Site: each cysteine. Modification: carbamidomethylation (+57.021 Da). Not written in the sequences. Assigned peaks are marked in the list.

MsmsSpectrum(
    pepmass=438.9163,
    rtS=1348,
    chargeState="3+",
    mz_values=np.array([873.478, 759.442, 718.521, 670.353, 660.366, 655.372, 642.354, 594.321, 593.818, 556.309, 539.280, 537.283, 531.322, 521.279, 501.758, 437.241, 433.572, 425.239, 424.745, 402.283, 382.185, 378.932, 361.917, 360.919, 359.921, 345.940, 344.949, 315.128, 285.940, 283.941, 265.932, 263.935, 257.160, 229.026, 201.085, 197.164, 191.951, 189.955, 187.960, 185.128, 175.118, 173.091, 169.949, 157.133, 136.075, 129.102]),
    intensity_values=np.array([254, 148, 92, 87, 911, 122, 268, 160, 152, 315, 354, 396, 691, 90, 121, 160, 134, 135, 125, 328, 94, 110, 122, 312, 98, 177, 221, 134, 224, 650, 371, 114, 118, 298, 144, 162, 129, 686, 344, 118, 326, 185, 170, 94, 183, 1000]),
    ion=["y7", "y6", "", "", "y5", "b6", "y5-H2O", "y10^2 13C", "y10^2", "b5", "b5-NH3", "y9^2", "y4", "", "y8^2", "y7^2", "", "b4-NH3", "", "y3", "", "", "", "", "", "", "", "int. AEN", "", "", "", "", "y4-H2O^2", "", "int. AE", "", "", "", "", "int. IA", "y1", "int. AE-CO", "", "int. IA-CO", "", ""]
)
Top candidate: KIAENVEEVKR
How sure: confident
Cleavages seen: 9 of 10
Protein match: Syntaxin-1A (STX1A, Q16623)
Order not shown by the fragments: V9-K10

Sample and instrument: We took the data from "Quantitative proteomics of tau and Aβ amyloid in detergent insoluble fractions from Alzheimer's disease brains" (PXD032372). Species of origin: Homo sapiens. The sample: material: frontal cortex; clinical group: Alzheimer's disease. The proteins underwent Lys-N digestion. Instrument: Orbitrap Eclipse; fragmentation: HCD.